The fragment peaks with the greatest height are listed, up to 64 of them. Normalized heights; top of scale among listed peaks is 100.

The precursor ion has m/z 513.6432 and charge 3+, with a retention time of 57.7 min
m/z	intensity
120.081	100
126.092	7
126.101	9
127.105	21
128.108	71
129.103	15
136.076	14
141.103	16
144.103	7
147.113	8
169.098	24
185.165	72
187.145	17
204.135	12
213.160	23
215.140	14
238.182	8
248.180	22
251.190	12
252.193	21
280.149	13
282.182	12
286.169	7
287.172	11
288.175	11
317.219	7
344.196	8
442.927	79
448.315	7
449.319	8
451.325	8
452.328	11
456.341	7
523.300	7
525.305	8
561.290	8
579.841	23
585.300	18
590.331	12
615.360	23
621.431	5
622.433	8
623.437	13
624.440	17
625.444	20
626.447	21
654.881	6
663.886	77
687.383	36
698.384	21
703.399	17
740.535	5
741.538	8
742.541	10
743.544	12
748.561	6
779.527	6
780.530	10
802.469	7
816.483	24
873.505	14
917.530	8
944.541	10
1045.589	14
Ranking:
1) IVPALTAALKDELGK - very high
Mods: none
Molecular formula: C70H123N17O21
Precursor error: -0.1 ppm
Explained intensity: 37%
Cleavages seen: 11 of 14
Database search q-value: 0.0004
Precursor neutral mass: 1537.908 Da
Residues whose order the peaks leave open: I1-V2, L9-K10, D11-E12
Assignments: {"y13 3+": 442.927, "y13 2+": 663.886, "a2": 185.165, "y11 2+": 579.841, "b2": 213.160, "y12 2+": 615.360, "y1-H2O": 129.103, "y10": 1045.589, "y8": 873.505, "y2": 204.135, "internal-PAL": 282.182, "y9": 944.541, "y1": 147.113, "y5": 561.290, "internal-PALTAA": 525.305, "y10 2+": 523.300, "y7": 802.469, "y3": 317.219, "y13-H2O 2+": 654.881}

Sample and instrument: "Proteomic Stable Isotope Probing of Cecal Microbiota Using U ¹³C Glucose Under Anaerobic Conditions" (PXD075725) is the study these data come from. The sample was digested using trypsin. Instrument and fragmentation method: Orbitrap Fusion Lumos, HCD.